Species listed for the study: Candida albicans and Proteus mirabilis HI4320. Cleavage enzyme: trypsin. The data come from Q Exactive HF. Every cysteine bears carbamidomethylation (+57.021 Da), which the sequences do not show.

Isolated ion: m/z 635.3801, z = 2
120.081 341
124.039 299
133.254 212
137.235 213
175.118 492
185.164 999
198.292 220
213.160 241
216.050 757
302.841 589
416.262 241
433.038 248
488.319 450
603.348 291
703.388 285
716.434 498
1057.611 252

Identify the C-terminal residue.
The residue is arginine (R).

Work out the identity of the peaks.
y1 175.118
y4 488.319
y5 603.348
y6 716.434
y9 1057.611
b2 213.160
a2 185.164

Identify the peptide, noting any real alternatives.
IVNNILDTIVR (almost certain)

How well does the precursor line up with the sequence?
The theoretical value, m/z 635.3799, yields a relative error of +0.3 ppm.